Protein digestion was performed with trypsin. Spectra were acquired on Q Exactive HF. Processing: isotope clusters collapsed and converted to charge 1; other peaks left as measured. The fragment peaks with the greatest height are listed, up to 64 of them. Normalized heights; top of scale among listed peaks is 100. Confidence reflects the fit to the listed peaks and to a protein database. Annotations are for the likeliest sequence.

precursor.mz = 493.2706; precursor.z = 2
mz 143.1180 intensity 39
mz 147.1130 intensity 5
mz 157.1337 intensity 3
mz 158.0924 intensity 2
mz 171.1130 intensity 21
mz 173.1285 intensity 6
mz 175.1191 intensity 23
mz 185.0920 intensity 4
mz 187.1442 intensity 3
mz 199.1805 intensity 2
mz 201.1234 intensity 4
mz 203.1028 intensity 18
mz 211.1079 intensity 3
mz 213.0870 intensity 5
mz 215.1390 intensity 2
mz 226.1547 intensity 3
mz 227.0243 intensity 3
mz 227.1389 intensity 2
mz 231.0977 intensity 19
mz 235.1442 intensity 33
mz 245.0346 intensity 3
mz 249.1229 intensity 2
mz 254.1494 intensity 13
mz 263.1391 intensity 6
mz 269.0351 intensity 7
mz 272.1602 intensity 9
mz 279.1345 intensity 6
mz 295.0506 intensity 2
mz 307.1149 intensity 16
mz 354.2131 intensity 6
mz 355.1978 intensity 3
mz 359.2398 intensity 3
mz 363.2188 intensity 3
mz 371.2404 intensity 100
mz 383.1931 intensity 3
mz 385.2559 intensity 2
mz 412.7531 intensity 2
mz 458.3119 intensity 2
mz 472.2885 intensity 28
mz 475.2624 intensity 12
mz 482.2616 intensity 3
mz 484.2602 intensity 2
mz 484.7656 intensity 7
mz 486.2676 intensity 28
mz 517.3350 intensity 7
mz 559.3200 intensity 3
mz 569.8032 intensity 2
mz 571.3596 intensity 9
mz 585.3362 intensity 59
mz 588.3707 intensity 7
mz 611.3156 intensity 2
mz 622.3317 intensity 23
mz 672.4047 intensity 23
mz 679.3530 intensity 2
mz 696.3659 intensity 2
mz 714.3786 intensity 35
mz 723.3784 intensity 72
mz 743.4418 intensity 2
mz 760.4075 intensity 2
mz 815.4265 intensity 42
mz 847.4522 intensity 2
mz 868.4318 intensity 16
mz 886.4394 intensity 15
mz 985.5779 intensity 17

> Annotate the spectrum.
y1 175.1191, y3 371.2404, y4 486.2676, y5 585.3362, y6 714.3786, y7 815.4265, b2 171.1130, b3 272.1602, y1-NH3 158.0924, y3-NH3 354.2131, y6-H2O 696.3659, b3-H2O 254.1494, b4-H2O 383.1931, b5-H2O 482.2616, a2 143.1180, precursor-H2O(2+) 484.2602, int DP-CO 185.0920, int LT-CO 187.1442, int TE-CO 203.1028, int DP 213.0870, int LT 215.1390, int TE 231.0977

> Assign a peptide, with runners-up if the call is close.
GLTEVDPVR - 99%

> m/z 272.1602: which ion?
m/z 272.1602 is labelled b3, which refers to the first 3 residues (GLT), charge 1+.